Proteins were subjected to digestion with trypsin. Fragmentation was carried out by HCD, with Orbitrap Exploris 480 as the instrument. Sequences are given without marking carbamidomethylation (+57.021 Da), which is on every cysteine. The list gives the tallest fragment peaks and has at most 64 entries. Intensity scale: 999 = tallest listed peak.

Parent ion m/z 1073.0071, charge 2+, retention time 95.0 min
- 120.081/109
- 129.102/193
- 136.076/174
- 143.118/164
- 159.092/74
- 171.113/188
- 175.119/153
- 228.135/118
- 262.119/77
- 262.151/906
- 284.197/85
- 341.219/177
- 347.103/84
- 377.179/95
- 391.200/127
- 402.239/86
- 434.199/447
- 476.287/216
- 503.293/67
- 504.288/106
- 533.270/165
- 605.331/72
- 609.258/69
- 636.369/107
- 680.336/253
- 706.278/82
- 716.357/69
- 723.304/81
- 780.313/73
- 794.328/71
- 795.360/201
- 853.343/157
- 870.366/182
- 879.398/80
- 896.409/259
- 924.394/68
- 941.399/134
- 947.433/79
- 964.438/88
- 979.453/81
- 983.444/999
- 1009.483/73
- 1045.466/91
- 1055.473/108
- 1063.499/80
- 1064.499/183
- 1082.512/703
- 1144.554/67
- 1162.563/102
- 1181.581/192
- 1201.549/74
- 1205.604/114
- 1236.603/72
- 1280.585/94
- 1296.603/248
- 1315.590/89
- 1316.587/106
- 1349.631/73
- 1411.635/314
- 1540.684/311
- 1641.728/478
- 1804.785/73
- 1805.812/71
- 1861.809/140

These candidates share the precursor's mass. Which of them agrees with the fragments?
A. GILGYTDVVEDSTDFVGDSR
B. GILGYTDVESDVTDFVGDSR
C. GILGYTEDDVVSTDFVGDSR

It is C, GILGYTEDDVVSTDFVGDSR. Matched b and y ions per candidate: 19 for A, 17 for B and 23 for C.

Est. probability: 99%
Explained peaks: 983.444 is y(9), 262.151 is y(2), 1082.512 is y(10), 1641.728 is y(15), 434.199 is y(4), 1411.635 is y(13), 1540.684 is y(14), 896.409 is y(8), 680.336 is y(6), 1296.603 is y(12), 795.360 is y(7), 1181.581 is y(11), 171.113 is b(2), 1064.499 is prec-NH3++, 341.219 is b(4), 136.076 is immonium Y, 533.270 is y(5), 143.118 is a(2), 175.119 is y(1), 1861.809 is y(17), 120.081 is immonium F, 1162.563 is b(11), 377.179 is y(3), 284.197 is b(3), 1063.499 is b(10), 1804.785 is y(16), 605.331 is b(6), 716.357 is b(7)-H2O, 1144.554 is b(11)-H2O